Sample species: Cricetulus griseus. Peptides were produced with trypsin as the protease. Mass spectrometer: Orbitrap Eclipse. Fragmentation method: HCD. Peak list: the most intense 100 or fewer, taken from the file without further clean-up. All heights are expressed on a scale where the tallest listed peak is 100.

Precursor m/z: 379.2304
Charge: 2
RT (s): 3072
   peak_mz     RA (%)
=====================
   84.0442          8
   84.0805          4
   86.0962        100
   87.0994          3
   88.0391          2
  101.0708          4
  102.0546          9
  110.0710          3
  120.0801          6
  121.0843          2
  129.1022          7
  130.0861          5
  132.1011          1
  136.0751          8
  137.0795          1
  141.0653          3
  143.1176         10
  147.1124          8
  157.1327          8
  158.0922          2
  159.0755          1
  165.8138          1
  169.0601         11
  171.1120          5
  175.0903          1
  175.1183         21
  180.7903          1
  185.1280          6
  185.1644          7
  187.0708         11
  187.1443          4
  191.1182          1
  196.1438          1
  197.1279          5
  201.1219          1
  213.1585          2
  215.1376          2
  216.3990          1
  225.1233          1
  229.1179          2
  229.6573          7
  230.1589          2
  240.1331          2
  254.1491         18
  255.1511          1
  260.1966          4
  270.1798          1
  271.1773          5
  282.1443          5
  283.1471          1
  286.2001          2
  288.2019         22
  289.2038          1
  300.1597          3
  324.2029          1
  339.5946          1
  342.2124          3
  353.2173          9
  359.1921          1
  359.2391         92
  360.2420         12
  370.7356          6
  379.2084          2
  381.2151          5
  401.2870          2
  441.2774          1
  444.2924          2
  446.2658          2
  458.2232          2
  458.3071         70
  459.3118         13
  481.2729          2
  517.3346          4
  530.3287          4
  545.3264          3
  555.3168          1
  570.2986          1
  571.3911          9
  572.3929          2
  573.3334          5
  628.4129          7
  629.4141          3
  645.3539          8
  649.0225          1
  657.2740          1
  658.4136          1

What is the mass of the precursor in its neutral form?
Using (m/z − 1.00728) × 2, the mass is 756.446 Da.

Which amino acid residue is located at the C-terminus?
Arginine, written R.

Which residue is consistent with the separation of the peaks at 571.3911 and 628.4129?
Peak-to-peak difference 57.0218; matches glycine (G), residue mass 57.0215.

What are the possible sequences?
EGIVALR
Probability correct: 95%

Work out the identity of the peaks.
- 86.0962: Imm-L/I
- 359.2391: y(3)
- 458.3071: y(4)
- 288.2019: y(2)
- 175.1183: y(1)
- 459.3118: y(4) isotope
- 360.2420: y(3) isotope
- 187.0708: b(2)
- 169.0601: b(2)-H2O
- 143.1176: internal-GI-CO
- 571.3911: y(5)
- 102.0546: a(1)
- 157.1327: internal-AL-CO
- 84.0442: Imm-E-H2O
- 628.4129: y(6)
- 229.6573: y(4)^2
- 185.1644: internal-IV-CO
- 185.1280: internal-AL
- 381.2151: b(4)-H2O
- 171.1120: internal-GI
- 271.1773: y(2)-NH3
- 282.1443: b(3)-H2O
- 87.0994: Imm-L/I isotope
- 342.2124: y(3)-NH3
- 629.4141: y(6) isotope
- 286.2001: y(5)^2
- 158.0922: y(1)-NH3
- 572.3929: y(5) isotope
- 230.1589: y(4)^2 isotope
- 213.1585: internal-IV
- 159.0755: a(2)
- 283.1471: b(3)-H2O isotope
- 289.2038: y(2) isotope
- 441.2774: y(4)-NH3
- 270.1798: internal-GIV

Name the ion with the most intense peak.
m/z 86.0962 represents Imm-L/I, namely the immonium ion of leucine or isoleucine.

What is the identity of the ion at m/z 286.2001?
The ion y(5)^2 gives the peak at m/z 286.2001; it corresponds to the last 5 residues (IVALR), charge 2+.